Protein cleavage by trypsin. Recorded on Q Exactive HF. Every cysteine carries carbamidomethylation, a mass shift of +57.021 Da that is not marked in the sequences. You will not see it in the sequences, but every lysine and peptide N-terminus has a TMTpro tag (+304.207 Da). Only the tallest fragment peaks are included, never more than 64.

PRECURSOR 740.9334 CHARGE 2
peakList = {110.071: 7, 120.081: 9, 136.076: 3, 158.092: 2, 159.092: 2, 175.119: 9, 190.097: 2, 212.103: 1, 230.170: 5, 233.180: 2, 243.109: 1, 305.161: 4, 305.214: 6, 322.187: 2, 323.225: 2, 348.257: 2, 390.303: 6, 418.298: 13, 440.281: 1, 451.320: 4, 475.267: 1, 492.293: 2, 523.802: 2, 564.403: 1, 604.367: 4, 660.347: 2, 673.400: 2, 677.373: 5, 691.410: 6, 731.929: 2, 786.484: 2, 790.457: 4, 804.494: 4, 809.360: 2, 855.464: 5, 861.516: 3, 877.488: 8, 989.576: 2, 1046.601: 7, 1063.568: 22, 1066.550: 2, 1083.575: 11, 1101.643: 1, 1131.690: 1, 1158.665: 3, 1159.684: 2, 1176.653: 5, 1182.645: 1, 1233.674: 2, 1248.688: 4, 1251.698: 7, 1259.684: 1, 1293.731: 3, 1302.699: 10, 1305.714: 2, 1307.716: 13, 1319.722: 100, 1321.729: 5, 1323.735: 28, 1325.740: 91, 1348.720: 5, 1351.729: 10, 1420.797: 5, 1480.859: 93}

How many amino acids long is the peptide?
It has 10 residues.

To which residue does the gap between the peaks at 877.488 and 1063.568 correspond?
Observed difference: 186.080. Matching residue: tryptophan (W). Residue mass: 186.079.

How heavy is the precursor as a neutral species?
Result 1479.852 Da; calc: (m/z − 1.00728) × 2.

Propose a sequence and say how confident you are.
  LWSLGQGIFR (prob. 99%)

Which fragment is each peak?
imm(F)	120.081
y1-17	158.092
imm(W)	159.092
y1	175.119
int. GQG	243.109
y2-17	305.161
cleaved tag	305.214
y2	322.187
a1	390.303
b1	418.298
y4-17	475.267
y4	492.293
y6-17	660.347
b3-18	673.400
y6	677.373
b3	691.410
prec-18^2	731.929
b4-18	786.484
y7	790.457
b4	804.494
b5	861.516
y8	877.488
b6	989.576
b7	1046.601
y9	1063.568
a8	1131.690
b8	1159.684
prec	1480.859

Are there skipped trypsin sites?
No missed sites.